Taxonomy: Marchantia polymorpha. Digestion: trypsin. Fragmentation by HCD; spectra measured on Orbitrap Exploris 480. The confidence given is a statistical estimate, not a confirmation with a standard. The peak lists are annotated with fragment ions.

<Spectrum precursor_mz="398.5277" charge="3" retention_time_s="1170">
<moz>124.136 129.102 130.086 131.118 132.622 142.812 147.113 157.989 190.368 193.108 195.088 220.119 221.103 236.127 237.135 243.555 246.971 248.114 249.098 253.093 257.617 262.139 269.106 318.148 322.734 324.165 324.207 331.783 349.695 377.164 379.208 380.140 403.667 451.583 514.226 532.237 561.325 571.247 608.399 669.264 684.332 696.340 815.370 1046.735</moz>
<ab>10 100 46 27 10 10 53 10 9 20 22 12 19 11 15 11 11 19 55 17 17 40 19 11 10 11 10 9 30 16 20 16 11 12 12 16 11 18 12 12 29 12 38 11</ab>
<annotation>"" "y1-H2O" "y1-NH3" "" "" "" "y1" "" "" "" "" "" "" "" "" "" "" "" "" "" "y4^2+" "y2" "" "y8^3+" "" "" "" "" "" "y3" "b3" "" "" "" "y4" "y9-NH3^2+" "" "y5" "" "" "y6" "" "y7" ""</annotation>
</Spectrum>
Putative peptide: IQHMLGHDDK, probability 99%
Modified residues: none
Mass error: -3.9 ppm
Explained intensity: 47%
Cleavages seen: 8 of 9
Taxon: Marchantia polymorpha
Residues the ladder does not order: I1-Q2